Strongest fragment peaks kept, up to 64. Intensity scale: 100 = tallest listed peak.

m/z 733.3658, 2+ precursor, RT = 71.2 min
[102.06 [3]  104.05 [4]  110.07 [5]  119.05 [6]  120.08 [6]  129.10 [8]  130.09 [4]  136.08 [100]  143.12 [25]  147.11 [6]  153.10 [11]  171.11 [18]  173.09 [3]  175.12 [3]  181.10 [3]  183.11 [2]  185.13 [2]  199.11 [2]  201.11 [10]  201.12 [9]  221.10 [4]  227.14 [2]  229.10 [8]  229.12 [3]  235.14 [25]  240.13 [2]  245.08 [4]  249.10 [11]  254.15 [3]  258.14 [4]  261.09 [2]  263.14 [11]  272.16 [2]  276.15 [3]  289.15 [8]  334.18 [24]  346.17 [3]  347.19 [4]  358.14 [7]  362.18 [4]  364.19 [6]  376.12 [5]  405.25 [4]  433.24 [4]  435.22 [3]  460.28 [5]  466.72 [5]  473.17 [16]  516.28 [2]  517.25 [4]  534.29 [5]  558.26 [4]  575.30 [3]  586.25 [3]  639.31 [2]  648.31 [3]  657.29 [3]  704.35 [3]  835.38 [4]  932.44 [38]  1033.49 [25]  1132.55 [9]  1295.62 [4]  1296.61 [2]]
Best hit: AVYVTPMEDLAEK [99%]
Bond coverage: 11 of 12; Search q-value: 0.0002; Organism: Brugia malayi; Stretches of unproven order: A1-V2
Annotation: 102.06 imm E; 104.05 imm M; 129.10 y1-H2O; 130.09 y1-NH3; 136.08 imm Y; 143.12 a2; 147.11 y1; 153.10 b2-H2O; 171.11 b2; 181.10 int(TP-H2O); 183.11 int(VT-H2O); 185.13 int(LA); 199.11 int(TP); 201.11 int(PM-CO); 201.12 int(VT); 229.10 int(PM); 229.12 int(DL); 235.14 int(VY-CO); 245.08 int(ED); 258.14 y2-H2O; 261.09 int(ME); 263.14 int(VY); 276.15 y2; 334.18 b3; 346.17 int(YVT-H2O); 347.19 y3; 358.14 int(PME); 364.19 int(YVT); 376.12 int(MED); 405.25 a4; 433.24 b4; 460.28 y4; 466.72 y8 2+; 473.17 int(PMED); 516.28 b5-H2O; 517.25 y9 2+; 534.29 b5; 575.30 y5; 586.25 int(PMEDL); 639.31 y11-H2O 2+; 648.31 y11 2+; 657.29 int(PMEDLA); 704.35 y6; 835.38 y7; 932.44 y8; 1033.49 y9; 1132.55 y10; 1295.62 y11

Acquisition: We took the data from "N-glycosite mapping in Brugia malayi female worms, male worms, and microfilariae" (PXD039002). Organism of origin: Brugia malayi. Experimental condition: material: microfilariae; time: microfilariae; treatment: PNGase F deglycosylation in 18O water; extract: total tryptic peptides (no enrichment). Peptides were produced with trypsin as the protease. Acquisition: HCD on Q Exactive.